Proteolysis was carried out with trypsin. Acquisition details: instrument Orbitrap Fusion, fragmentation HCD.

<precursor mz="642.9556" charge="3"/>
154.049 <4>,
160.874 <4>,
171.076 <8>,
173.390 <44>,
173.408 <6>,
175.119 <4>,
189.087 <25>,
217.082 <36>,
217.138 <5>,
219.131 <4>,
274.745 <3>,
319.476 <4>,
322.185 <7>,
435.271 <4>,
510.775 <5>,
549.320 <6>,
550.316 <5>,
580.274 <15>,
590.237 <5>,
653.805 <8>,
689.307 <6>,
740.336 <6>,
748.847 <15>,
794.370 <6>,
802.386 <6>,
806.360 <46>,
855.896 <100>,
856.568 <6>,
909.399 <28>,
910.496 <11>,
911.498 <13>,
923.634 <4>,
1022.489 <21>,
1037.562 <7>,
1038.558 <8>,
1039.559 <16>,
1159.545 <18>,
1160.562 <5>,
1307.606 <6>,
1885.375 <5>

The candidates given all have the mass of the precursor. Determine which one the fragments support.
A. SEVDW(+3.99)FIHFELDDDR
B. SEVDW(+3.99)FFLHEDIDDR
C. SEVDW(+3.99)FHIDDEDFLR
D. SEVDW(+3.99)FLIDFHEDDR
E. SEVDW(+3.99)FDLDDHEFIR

It's C: SEVDW(+3.99)FHIDDEDFLR.

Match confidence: 90%
Peaks accounted for:
175.119 → y1
189.087 → a2
217.082 → b2
435.271 → y3
580.274 → y9^2
590.237 → int DW(+3.99)FH
653.805 → y10^2
740.336 → y11-NH3^2
748.847 → y11^2
794.370 → y6
806.360 → y12^2
855.896 → y13^2
909.399 → y7
1022.489 → y8
1159.545 → y9